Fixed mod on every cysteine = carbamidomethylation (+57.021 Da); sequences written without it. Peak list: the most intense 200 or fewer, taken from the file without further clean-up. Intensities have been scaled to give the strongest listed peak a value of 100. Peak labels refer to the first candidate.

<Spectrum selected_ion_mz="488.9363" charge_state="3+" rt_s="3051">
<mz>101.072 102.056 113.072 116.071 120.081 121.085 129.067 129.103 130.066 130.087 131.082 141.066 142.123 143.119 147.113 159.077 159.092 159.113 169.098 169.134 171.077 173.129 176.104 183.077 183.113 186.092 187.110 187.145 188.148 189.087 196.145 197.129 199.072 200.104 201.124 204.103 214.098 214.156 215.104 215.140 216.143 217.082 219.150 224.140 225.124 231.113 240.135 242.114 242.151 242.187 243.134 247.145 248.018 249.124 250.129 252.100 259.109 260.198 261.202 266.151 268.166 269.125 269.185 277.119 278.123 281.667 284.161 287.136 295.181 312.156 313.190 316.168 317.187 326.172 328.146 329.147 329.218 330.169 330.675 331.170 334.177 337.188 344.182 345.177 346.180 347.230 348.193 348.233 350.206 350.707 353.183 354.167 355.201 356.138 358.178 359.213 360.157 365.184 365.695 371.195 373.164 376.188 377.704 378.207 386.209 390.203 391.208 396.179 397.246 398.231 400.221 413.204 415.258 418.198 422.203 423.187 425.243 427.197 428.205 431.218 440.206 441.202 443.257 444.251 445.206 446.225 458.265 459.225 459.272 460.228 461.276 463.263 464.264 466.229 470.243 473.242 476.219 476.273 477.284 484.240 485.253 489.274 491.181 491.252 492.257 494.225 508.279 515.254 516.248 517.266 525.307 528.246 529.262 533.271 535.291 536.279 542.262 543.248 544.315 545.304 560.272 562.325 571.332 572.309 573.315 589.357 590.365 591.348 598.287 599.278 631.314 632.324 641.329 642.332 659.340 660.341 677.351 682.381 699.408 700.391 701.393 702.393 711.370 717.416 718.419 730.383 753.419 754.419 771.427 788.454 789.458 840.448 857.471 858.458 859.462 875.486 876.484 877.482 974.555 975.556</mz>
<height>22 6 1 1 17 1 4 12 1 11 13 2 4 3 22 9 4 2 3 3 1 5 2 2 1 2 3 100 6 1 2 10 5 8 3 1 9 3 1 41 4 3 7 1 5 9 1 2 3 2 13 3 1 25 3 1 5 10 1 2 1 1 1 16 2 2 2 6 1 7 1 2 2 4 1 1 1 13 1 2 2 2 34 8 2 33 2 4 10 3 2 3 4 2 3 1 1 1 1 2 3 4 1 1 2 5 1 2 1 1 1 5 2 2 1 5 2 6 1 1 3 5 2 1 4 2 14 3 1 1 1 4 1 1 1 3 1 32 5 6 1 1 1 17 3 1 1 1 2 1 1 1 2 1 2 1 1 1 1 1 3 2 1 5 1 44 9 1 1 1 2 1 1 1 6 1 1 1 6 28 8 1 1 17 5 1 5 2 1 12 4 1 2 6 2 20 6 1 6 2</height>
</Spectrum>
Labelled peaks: 147.11 is y1 +K; 260.20 is y2 +L; 347.23 is y3 +S; 476.27 is y4 +E; 589.36 is y5 +I; 295.18 is y5++; 717.42 is y6 +Q; 359.21 is y6++; 788.45 is y7 +A; 875.49 is y8 +S; 974.56 is y9 +V; 682.38 is y12++ +IEF; 215.14 is b2 +TI; 344.18 is b3 +E; 491.25 is b4 +F; 677.35 is b6 +VS; 129.10 is y1-H2O; 130.09 is y1-NH3; 242.19 is y2-H2O; 329.22 is y3-H2O; 458.27 is y4-H2O; 699.41 is y6-H2O; 700.39 is y6-NH3; 350.21 is y6-H2O++; 771.43 is y7-NH3; 857.47 is y8-H2O; 858.46 is y8-NH3; 197.13 is b2-H2O; 326.17 is b3-H2O; 473.24 is b4-H2O; 572.31 is b5-H2O; 659.34 is b6-H2O; 730.38 is b7-H2O; 187.15 is a2; 131.08 is SA-CO internal; 141.07 is SA-H2O internal; 159.08 is SA internal; 173.13 is SL-CO internal; 183.11 is SL-H2O internal; 189.09 is ES-CO internal; 199.07 is ES-H2O internal; 200.10 is AQ internal; 201.12 is SL internal; 214.16 is QI-CO internal; 217.08 is ES internal; 219.15 is FV-CO internal; 225.12 is IE-H2O internal; 242.15 is QI internal; 243.13 is IE internal; 247.15 is FV internal; 249.12 is EF-CO internal; 259.11 is EF-H2O internal; 269.13 is SAQ-H2O internal; 277.12 is EF internal; 287.14 is SAQ internal; 312.16 is IES-H2O internal; 313.19 is AQI internal; 316.17 is FVS-H2O internal; 330.17 is IES internal; 334.18 is FVS internal; 353.18 is QIE-H2O internal; 358.18 is EFV-H2O internal; 371.20 is QIE internal; 376.19 is EFV internal; 390.20 is IEF internal; 400.22 is SAQI internal; 489.27 is IEFV internal; 101.07 is imm(Q); 102.06 is imm(E); 120.08 is imm(F); 121.09 is imm(F) isotope; 188.15 is a2 isotope; 216.14 is b2 isotope; 250.13 is EF-CO internal isotope; 261.20 is y2 isotope; 278.12 is EF internal isotope; 331.17 is IES internal isotope; 348.23 is y3 isotope; 350.71 is y6-H2O++ isotope; 391.21 is IEF internal isotope; 459.27 is y4-H2O isotope; 492.26 is b4 isotope; 573.32 is b5-H2O isotope; 590.37 is y5 isotope; 660.34 is b6-H2O isotope; 701.39 is y6-NH3 isotope; 702.39 is y6-NH3 2nd isotope; 718.42 is y6 isotope; 789.46 is y7 isotope; 859.46 is y8-NH3 isotope; 876.48 is y8 isotope; 877.48 is y8 2nd isotope; 975.56 is y9 isotope
Putative peptide: TIEFVSAQIESLK
Confidence in the match: firm
Other possibilities: none
Mods: none
Calculated monoisotopic mass: 1463.7872 Da
Precursor mass error: -0.1 ppm
Matched intensity: 79%
Bonds covered: 12 of 12
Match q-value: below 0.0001
From protein: Triosephosphate isomerase (FUG_LOCUS103904, A0A2H3G528)
Precursor neutral mass: 1463.787 Da
Residues the ladder does not order: none

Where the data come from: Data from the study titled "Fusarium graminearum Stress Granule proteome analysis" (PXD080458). Source organism: Fusarium graminearum. Sample details: extract: stress granule-enriched fraction. The digesting enzyme was trypsin. Spectra were acquired on Q Exactive.